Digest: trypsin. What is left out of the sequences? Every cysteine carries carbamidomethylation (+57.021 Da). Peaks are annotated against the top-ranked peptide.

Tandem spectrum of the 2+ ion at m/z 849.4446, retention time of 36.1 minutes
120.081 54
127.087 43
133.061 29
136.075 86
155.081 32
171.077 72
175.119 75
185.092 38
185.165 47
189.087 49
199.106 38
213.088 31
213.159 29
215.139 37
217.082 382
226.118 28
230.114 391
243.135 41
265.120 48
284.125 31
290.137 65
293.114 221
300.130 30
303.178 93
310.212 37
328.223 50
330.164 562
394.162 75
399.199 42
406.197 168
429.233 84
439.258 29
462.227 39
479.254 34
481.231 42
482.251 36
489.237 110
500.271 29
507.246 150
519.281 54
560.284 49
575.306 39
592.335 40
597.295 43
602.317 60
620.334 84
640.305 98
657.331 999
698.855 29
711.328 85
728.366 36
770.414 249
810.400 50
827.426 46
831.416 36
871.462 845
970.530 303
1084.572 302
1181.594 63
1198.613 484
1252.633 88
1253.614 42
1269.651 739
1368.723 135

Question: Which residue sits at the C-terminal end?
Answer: The residue is arginine (R).

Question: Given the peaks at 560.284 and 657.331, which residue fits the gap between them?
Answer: The step is 97.047; proline (P) has residue mass 97.053 and matches it.

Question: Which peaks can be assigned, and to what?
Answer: 175.119 -> y1 +R; 303.178 -> y2 +Q; 489.237 -> y4 +GE; 560.284 -> y5 +A; 657.331 -> y6 +P; 770.414 -> y7 +L; 871.462 -> y8 +T; 970.530 -> y9 +V; 1084.572 -> y10 +N; 1198.613 -> y11 +N; 1269.651 -> y12 +A; 1368.723 -> y13 +V; 217.082 -> b2 +SE; 330.164 -> b3 +L; 429.233 -> b4 +V; 500.271 -> b5 +A; 827.426 -> b8 +NNV; 640.305 -> y6-NH3; 1181.594 -> y11-NH3; 1252.633 -> y12-NH3; 711.328 -> b7-NH3; 810.400 -> b8-NH3; 189.087 -> a2; 185.165 -> int LV-CO; 213.159 -> int LV; 215.139 -> int TL; 226.118 -> int PAG; 243.135 -> int EL; 300.130 -> int ANN; 399.199 -> int VANN

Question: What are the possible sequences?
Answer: SELVANNVTLPAGEQR [0.99]

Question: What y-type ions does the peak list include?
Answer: y1, y2, y4, y5, y6, y7, y8, y9, y10, y11, y12 and y13.